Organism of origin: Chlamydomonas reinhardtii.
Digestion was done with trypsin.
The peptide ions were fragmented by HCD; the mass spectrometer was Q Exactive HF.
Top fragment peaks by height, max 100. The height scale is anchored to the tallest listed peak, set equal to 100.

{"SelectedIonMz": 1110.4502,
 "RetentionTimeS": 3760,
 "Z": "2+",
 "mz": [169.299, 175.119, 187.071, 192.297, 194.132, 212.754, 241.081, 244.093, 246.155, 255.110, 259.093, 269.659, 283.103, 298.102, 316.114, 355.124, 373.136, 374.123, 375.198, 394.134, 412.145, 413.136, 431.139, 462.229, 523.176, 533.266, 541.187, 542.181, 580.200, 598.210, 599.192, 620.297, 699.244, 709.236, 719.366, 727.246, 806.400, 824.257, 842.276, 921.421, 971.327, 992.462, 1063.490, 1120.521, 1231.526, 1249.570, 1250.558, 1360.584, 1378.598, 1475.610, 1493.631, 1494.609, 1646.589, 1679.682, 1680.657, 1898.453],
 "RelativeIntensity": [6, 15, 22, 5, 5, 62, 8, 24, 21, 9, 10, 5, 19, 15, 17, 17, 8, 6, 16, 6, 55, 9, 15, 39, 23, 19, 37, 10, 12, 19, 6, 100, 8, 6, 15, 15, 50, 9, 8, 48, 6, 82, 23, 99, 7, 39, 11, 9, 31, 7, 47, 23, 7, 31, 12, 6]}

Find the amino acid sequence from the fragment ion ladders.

Charge 2+ and m/z 1110.4502 put the neutral mass of the precursor at 2218.886 Da.

y ions in order from the C-terminus, measured from water plus a proton (19.018):
y1 175.119: +156.101 = R
y2 246.155: +71.036 = A
y3 375.198: +129.043 = E
y4 462.229: +87.031 = S
y5 533.266: +71.037 = A
y6 620.297: +87.031 = S
y7 719.366: +99.069 = V
y8 806.400: +87.034 = S
y9 921.421: +115.021 = D
y10 992.462: +71.041 = A
y11 1063.490: +71.028 = A
y12 1120.521: +57.031 = G
y13 1249.570: +129.049 = E
y14 1378.598: +129.028 = E
y15 1493.631: +115.033 = D
y17 1679.682: +186.051 = perhaps A + D, or E + G (order unknown)
What remains between the final y ion and the whole peptide (MH+)? 540.21 = a gap, not read here

b series, N-terminal residue first, counted from a proton (1.007):
b 283.103: +282.096 = a gap, not read here
b 412.145: +129.042 = E
b 541.187: +129.042 = E
b 598.210: +57.023 = G
b 727.246: +129.036 = E
b 842.276: +115.030 = D
b 971.327: +129.051 = E

Sequence with mass gaps: <282.096>EEGEDEEGAADSVSASEAR.

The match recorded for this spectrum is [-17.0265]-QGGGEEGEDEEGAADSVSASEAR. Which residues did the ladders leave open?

[-17.0265]-QGGG accounts for the 282.096 gap (calc. 282.096).
Peptide mass: 2218.873 Da (calculated).

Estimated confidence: 99%
Interpreted peaks: y1 at 175.12, GE internal at 187.07, EE-H2O internal at 241.08, GGE internal at 244.09, y2 at 246.16, a4 at 255.11, EE internal at 259.09, b4 at 283.10, GEE-H2O internal at 298.10, GEE internal at 316.11, GGEE internal at 373.14, y3 at 375.20, b5-H2O at 394.13, b5 at 412.15, EGED internal at 431.14, y4 at 462.23, b6-H2O at 523.18, y5 at 533.27, b6 at 541.19, b7-H2O at 580.20, b7 at 598.21, y6 at 620.30, b8-H2O at 709.24, y7 at 719.37, b8 at 727.25, y8 at 806.40, b9 at 842.28, y9 at 921.42, b10 at 971.33, y10 at 992.46, y11 at 1063.49, y12 at 1120.52, y13 at 1249.57, y14-H2O at 1360.58, y14 at 1378.60, y15-H2O at 1475.61, y15 at 1493.63, y17 at 1679.68